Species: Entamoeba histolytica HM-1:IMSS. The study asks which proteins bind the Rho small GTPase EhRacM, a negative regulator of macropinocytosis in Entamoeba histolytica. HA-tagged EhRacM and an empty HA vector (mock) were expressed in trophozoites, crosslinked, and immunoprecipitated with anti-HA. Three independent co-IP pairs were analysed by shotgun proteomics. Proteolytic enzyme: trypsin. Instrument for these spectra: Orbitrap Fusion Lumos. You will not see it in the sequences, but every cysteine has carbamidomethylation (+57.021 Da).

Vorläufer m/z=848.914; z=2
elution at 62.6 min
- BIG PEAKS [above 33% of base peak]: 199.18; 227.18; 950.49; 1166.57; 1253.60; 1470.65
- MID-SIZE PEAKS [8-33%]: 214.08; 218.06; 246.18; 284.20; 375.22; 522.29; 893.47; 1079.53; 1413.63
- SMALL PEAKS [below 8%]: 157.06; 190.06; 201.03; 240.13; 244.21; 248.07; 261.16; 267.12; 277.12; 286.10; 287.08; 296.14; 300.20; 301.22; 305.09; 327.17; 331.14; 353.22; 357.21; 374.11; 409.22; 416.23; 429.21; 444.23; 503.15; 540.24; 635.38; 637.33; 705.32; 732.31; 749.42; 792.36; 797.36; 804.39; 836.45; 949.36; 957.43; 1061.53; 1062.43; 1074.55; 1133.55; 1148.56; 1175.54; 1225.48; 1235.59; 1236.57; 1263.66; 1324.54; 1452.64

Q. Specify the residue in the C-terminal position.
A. Lysine (K)

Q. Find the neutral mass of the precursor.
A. Subtract 1.00728 from the m/z and multiply the result by 2: 1695.813 Da.

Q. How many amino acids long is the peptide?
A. It has 16 residues.

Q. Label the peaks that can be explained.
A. 246.18 -> y2 +VK, 375.22 -> y3 +E, 522.29 -> y4 +F, 635.38 -> y5 +I, 749.42 -> y6 +N, 836.45 -> y7 +S, 893.47 -> y8 +G, 950.49 -> y9 +G, 1079.53 -> y10 +E, 1166.57 -> y11 +S, 1253.60 -> y12 +S, 1413.63 -> y13 +C, 1470.65 -> y14 +G, 227.18 -> b2 +LI, 284.20 -> b3 +G, 444.23 -> b4 +C, 1175.54 -> b12, 357.21 -> y3-H2O, 1061.53 -> y10-H2O, 1148.56 -> y11-H2O, 1235.59 -> y12-H2O, 1236.57 -> y12-NH3, 1452.64 -> y14-H2O, 199.18 -> a2, 416.23 -> a4, 190.06 -> int GC-CO, 218.06 -> int GC, 248.07 -> int CS, 277.12 -> int FE, 287.08 -> int GCS-H2O, 305.09 -> int GCS, 331.14 -> int IGC

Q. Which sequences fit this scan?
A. LIGCSSEGGSNIFEVK (near certain)

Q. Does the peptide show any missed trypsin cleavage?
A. Missed cleavages: none.